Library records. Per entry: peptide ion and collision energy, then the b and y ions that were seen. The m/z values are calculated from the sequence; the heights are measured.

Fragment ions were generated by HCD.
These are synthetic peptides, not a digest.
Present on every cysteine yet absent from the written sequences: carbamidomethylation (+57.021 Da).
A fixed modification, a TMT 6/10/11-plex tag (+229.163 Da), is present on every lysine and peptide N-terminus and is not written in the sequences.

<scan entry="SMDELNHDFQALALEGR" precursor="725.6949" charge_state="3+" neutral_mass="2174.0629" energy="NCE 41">
<mzs>692.312 563.270 232.140 919.439 586.266 805.396 729.425 1004.552 175.119 545.304 658.388 1119.579 857.484 317.202 448.243 474.267 361.183 659.800 528.753 723.830 759.348 1256.638</mzs>
<intensities>100 99 58 49 43 38 34 31 27 25 23 19 18 17 13 11 10 10 9 7 4 3</intensities>
<annotation>"b4" "b3" "y2" "b6" "b8^2" "b5" "y7" "y9" "y1" "y5" "y6" "y10" "y8" "b1" "b2" "y4" "y3" "b9^2" "b7^2" "b10^2" "b11^2" "y11"</annotation>
</scan>

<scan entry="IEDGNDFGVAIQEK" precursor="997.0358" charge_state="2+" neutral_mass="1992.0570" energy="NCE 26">
<mzs>587.324 873.415 376.276 633.377 343.254 1120.656 817.498 472.297 505.318 1406.748 746.461 973.588 1176.573 1020.484 1247.611 758.388 1360.695 1077.505 1650.817 644.345 916.567 1521.775 1617.796 1488.753 1235.683 1349.726</mzs>
<intensities>100 60 48 41 32 31 30 25 25 22 17 13 12 9 9 8 8 7 6 5 5 5 5 4 3 1</intensities>
<annotation>"b3" "b6" "y1" "y3" "b1" "y8" "y5" "b2" "y2" "y11" "y4" "y7" "b9" "b7" "b10" "b5" "b11" "b8" "y13" "b4" "y6" "y12" "b13" "b12" "y9" "y10"</annotation>
</scan>

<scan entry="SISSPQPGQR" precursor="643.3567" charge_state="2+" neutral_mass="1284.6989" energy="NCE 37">
<mzs>829.462 604.350 175.119 317.202 856.427 682.363 457.252 517.318 969.511 430.286 1111.594 769.395 983.536</mzs>
<intensities>100 68 56 56 51 41 35 35 34 31 27 20 7</intensities>
<annotation>"b6" "b4" "y1" "b1" "y8" "y6" "y4" "b3" "y9" "b2" "b9" "y7" "b8"</annotation>
</scan>

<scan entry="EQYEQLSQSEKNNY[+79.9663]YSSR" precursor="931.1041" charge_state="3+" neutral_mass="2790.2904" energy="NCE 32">
<mzs>359.213 670.814 907.436 779.377 1309.097 175.119 886.396 487.271 1020.520 961.997 778.851 983.362 1140.533 650.335 349.183 1019.018 512.246 869.319 1153.020 755.276 1451.685 942.938 1107.552 262.151 1222.065 1071.489 1006.967 1235.611 1265.581</mzs>
<intensities>100 89 89 85 83 79 77 70 65 54 53 53 41 40 38 34 33 27 26 25 25 24 24 23 21 19 16 15 14</intensities>
<annotation>"b1" "y8^2" "b5" "b4" "b17^2" "y1" "y12^2" "b2" "b6" "b12^2" "y10^2" "y7" "b14^2" "b3" "y3" "b13^2" "y4" "y6" "y16^2" "y5" "b10" "y13^2" "b7" "y2" "b15^2" "y15^2" "y14^2" "b8" "b16^2"</annotation>
</scan>

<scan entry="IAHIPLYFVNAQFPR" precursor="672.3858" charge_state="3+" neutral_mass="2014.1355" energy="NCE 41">
<mzs>551.350 414.291 664.434 343.254 1141.579 978.516 276.179 732.379 831.447 332.721 272.172 618.336 1351.716 381.247 1254.663 437.789 175.119 419.240 547.299 519.321</mzs>
<intensities>100 74 27 24 24 23 22 21 19 12 11 10 9 8 8 7 6 5 4 2</intensities>
<annotation>"b3" "b2" "b4" "b1" "y9" "y8" "b3^2" "y6" "y7" "b4^2" "y2" "y5" "y11" "b5^2" "y10" "b6^2" "y1" "y3" "y4" "b7^2"</annotation>
</scan>

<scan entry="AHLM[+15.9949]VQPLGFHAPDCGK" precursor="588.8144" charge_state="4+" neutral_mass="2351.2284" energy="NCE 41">
<mzs>438.266 805.408 349.696 376.276 593.328 276.179 463.260 551.350 708.355 876.445 301.207 433.297 399.231 698.386 596.839 925.513 219.637 403.207 797.454 507.255 714.369 1013.504 511.786 670.373 1022.565 297.168 438.726 568.328 665.842</mzs>
<intensities>100 90 80 49 44 41 30 30 27 23 22 22 14 14 11 11 10 10 9 7 7 5 4 4 4 2 2 2 2</intensities>
<annotation>"b2" "y5" "b4^2" "y1" "y3" "b3^2" "b6^2" "b3" "y4" "y6" "b1" "y2" "b5^2" "b4" "b9^2" "b6" "b2^2" "y5^2" "b5" "y7^2" "y11^2" "y7" "b7^2" "b10^2" "b7" "y3^2" "y6^2" "b8^2" "y10^2"</annotation>
</scan>

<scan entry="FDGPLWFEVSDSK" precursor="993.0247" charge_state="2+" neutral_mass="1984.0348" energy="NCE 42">
<mzs>492.266 463.308 549.287 759.424 377.239 665.367 376.276 646.340 945.503 764.435 1040.546 578.335 893.478 1092.572 1221.614 1226.625 1493.784 1522.742 1320.683 1436.762</mzs>
<intensities>100 71 28 28 24 18 17 14 14 11 10 9 9 7 7 5 3 2 1 1</intensities>
<annotation>"b2" "y2" "b3" "b5" "b1" "y4" "y1" "b4" "b6" "y5" "y7" "y3" "y6" "b7" "b8" "y8" "y11" "b11" "b9" "y10"</annotation>
</scan>

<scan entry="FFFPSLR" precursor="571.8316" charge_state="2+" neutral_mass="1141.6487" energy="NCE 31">
<mzs>671.375 175.119 855.460 766.425 524.307 377.239 968.544 619.356 472.288 288.203 768.428</mzs>
<intensities>100 94 65 54 47 42 35 22 20 3 3</intensities>
<annotation>"b3" "y1" "b5" "y6" "b2" "b1" "b6" "y5" "y4" "y2" "b4"</annotation>
</scan>

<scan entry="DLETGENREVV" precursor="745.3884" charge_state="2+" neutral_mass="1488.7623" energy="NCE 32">
<mzs>745.384 874.436 616.341 686.849 637.315 587.324 345.197 572.793 1145.580 903.453 688.371 458.281 1032.496 802.405 573.293 502.298 988.478 217.155 346.197 118.086</mzs>
<intensities>100 2 2 2 2 2 1 1 1 1 1 1 1 1 1 1 1 1 1 1</intensities>
<annotation>"y6" "b6" "y5" "b10^2" "b9^2" "b3" "b1" "b8^2" "y10" "y8" "b4" "b2" "y9" "y7" "y10^2" "y4" "b7" "y2" "y3" "y1"</annotation>
</scan>